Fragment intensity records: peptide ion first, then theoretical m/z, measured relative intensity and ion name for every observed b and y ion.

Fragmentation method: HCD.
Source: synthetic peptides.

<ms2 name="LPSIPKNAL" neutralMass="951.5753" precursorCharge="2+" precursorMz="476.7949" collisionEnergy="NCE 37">
<mzs>132.102 203.139 211.144 271.668 298.176 317.182 420.253 445.277 542.330 655.414 742.446 839.499</mzs>
<intensities>0.092 0.055 0.123 0.017 0.168 0.068 0.093 0.100 1.000 0.103 0.083 0.025</intensities>
<assignment>"y1" "y2" "b2" "y5(2+)" "b3" "y3" "y8(2+)" "y4" "y5" "y6" "y7" "y8"</assignment>
</ms2>

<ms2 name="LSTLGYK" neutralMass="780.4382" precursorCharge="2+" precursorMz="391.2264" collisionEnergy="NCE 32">
<mzs>147.113 201.123 240.644 291.168 302.171 310.176 367.198 480.282 581.329 668.361</mzs>
<intensities>0.284 0.174 0.017 0.005 0.024 0.294 0.728 0.360 0.483 1.000</intensities>
<assignment>"y1" "b2" "y4(2+)" "y5(2+)" "b3" "y2" "y3" "y4" "y5" "y6"</assignment>
</ms2>

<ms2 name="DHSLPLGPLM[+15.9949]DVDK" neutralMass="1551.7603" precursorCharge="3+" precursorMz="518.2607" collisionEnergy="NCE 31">
<mzs>147.113 253.093 262.140 275.635 340.125 360.687 361.208 368.681 409.214 417.207 445.718 453.209 476.235 502.260 550.262 550.786 623.271 663.346 720.367 736.355 833.407 890.429 1003.513</mzs>
<intensities>0.163 0.210 0.143 0.121 0.234 0.048 0.123 0.013 0.053 0.661 0.213 1.000 0.141 0.010 0.435 0.010 0.380 0.099 0.346 0.363 0.335 0.440 0.042</intensities>
<assignment>"y1" "b2" "y2" "b5(2+)" "b3" "b7(2+)" "y3" "y6(2+)" "b8(2+)" "y7(2+)" "y8(2+)" "b4" "y4" "y9(2+)" "b5" "y10(2+)" "y5" "b6" "b7" "y6" "y7" "y8" "y9"</assignment>
</ms2>

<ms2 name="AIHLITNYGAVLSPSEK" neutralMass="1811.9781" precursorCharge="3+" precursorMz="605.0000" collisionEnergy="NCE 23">
<mzs>147.113 276.155 322.187 330.682 363.187 380.216 382.227 415.735 435.271 444.245 460.240 463.758 492.269 525.777 527.788 547.272 548.355 577.322 582.798 633.322 633.864 649.403 660.356 677.380 759.425 763.446 769.422 830.462 887.483 926.509 983.531 1050.547 1054.568 1153.636</mzs>
<intensities>0.008 0.006 0.015 0.030 0.012 0.151 0.018 0.031 0.027 0.016 0.190 0.096 0.286 0.040 0.358 0.582 0.047 0.211 0.004 0.006 0.049 0.026 1.000 0.031 0.390 0.129 0.004 0.171 0.242 0.098 0.144 0.013 0.455 0.094</intensities>
<assignment>"y1" "y2" "b3" "y6(2+)" "y3" "y7(2+)" "b7(2+)" "y8(2+)" "b4" "y9(2+)" "y4" "b8(2+)" "b9(2+)" "y10(2+)" "b10(2+)" "y5" "b5" "b11(2+)" "y11(2+)" "y12(2+)" "b12(2+)" "b6" "y6" "b13(2+)" "y7" "b7" "b15(2+)" "y8" "y9" "b8" "b9" "y10" "b10" "b11"</assignment>
</ms2>

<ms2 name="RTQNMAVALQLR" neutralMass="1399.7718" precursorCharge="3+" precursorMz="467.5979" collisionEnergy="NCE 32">
<mzs>175.119 250.632 258.156 265.176 288.203 316.153 351.671 386.215 401.205 416.262 500.258 529.346 600.383 631.298 699.451 702.335 770.488 801.404 872.441 901.529</mzs>
<intensities>0.104 0.091 0.021 0.024 0.067 0.080 0.055 0.124 0.007 0.234 1.000 0.403 0.864 0.408 0.641 0.566 0.245 0.119 0.061 0.008</intensities>
<assignment>"y1" "b4(2+)" "b2" "y4(2+)" "y2" "b5(2+)" "b6(2+)" "b3" "b7(2+)" "y3" "b4" "y4" "y5" "b5" "y6" "b6" "y7" "b7" "b8" "y8"</assignment>
</ms2>

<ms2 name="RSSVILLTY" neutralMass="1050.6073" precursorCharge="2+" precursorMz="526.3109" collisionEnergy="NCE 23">
<mzs>182.081 272.166 283.129 328.708 331.172 385.250 396.213 430.241 435.774 509.297 543.325 622.381 656.409 769.493 870.541</mzs>
<intensities>0.464 0.006 1.000 0.157 0.002 0.459 0.096 0.029 0.684 0.033 0.175 0.005 0.418 0.791 0.291</intensities>
<assignment>"y1" "b5(2+)" "y2" "b6(2+)" "b3" "b7(2+)" "y3" "b4" "b8(2+)" "y4" "b5" "y5" "b6" "b7" "b8"</assignment>
</ms2>

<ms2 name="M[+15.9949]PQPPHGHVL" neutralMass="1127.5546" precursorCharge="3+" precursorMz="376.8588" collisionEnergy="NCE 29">
<mzs>132.102 231.170 245.095 281.658 330.185 368.229 373.154 378.711 381.174 425.251 449.703 491.267 562.310 659.362 756.415</mzs>
<intensities>0.722 0.289 0.113 0.087 0.224 0.084 0.136 0.724 0.366 0.266 0.169 0.198 0.238 0.259 1.000</intensities>
<assignment>"y1" "y2" "b2" "y5(2+)" "y6(2+)" "y3" "b3" "y7(2+)" "b7(2+)" "y4" "b8(2+)" "y9(2+)" "y5" "y6" "y7"</assignment>
</ms2>

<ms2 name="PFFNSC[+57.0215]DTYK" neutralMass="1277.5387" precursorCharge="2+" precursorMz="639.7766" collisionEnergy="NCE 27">
<mzs>147.113 245.128 310.176 392.197 411.224 506.240 517.716 526.251 591.250 593.272 686.281 753.302 773.313 868.329 887.356 969.377 1034.425 1132.440 1181.493</mzs>
<intensities>0.069 0.529 0.061 0.107 0.093 0.054 0.017 0.027 0.033 0.017 0.069 0.007 0.171 0.059 0.354 0.024 1.000 0.011 0.389</intensities>
<assignment>"y1" "b2" "y2" "b3" "y3" "b4" "y8(2+)" "y4" "y9(2+)" "b5" "y5" "b6" "y6" "b7" "y7" "b8" "y8" "b9" "y9"</assignment>
</ms2>

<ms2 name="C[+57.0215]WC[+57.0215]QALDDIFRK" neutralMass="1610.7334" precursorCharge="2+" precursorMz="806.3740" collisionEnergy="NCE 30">
<mzs>147.113 303.214 347.117 450.282 507.148 563.366 633.319 635.206 678.393 706.244 726.359 793.420 906.504 977.541 1105.600 1265.631</mzs>
<intensities>0.034 0.150 1.000 0.234 0.611 0.445 0.209 0.086 0.523 0.083 0.072 0.562 0.693 0.909 0.508 0.975</intensities>
<assignment>"y1" "y2" "b2" "y3" "b3" "y4" "y10(2+)" "b4" "y5" "b5" "y11(2+)" "y6" "y7" "y8" "y9" "y10"</assignment>
</ms2>

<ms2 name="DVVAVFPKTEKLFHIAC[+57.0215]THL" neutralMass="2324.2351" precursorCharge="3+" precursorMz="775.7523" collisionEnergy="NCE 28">
<mzs>132.102 215.103 269.161 314.171 385.208 426.213 484.277 499.747 556.289 601.276 620.337 631.345 714.360 806.448 847.956 851.419 862.990 921.490 971.024 998.488 1006.543 1029.048 1056.077</mzs>
<intensities>0.081 0.483 0.131 0.508 0.740 0.184 0.251 0.094 0.085 0.205 0.057 0.063 0.186 0.187 0.984 0.165 0.129 1.000 0.310 0.145 0.598 0.104 0.317</intensities>
<assignment>"y1" "b2" "y2" "b3" "b4" "y7(2+)" "b5" "y8(2+)" "y9(2+)" "y5" "y10(2+)" "b6" "y6" "b14(2+)" "y14(2+)" "y7" "b15(2+)" "y15(2+)" "y16(2+)" "y8" "y17(2+)" "b18(2+)" "y18(2+)"</assignment>
</ms2>